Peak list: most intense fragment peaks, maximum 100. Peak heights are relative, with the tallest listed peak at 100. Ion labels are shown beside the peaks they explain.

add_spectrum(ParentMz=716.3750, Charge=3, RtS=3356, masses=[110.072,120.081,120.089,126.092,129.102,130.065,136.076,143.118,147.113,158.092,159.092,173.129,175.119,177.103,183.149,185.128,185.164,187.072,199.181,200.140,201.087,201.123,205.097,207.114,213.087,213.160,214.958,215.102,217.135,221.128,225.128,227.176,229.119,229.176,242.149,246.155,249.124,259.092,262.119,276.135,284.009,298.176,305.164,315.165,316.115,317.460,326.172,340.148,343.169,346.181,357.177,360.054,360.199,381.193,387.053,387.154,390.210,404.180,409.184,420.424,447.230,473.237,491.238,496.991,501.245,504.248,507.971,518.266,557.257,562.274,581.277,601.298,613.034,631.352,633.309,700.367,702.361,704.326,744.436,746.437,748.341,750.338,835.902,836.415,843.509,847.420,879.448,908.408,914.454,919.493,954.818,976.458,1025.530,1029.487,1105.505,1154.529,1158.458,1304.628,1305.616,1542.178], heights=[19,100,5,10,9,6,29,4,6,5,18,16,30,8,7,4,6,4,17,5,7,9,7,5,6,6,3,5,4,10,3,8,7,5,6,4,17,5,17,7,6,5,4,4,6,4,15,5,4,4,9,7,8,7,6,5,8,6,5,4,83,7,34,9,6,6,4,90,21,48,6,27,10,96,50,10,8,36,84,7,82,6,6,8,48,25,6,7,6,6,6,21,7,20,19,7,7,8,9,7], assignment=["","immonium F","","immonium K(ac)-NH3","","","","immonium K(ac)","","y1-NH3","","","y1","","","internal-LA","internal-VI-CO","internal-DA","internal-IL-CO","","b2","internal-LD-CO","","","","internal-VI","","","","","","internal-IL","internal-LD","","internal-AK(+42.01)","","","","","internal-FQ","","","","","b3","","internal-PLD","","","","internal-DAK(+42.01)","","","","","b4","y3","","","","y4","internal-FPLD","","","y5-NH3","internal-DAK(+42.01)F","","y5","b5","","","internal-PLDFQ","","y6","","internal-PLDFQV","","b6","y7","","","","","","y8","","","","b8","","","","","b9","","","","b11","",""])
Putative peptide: AEDAK(+42.01)FPLDFQVILAGSQR (50%); else (+42.01)-AEDAKFPLDFQVILAGSQR (45%)
Localization is not certain.
Protein: Calpain-13 (CAPN13, Q6MZZ7)
Position in protein: 399-417
Taxon: Homo sapiens
Precursor neutral mass: 2146.103 Da

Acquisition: This sample is of Homo sapiens origin. The protease used was trypsin. How were the ions fragmented? By HCD.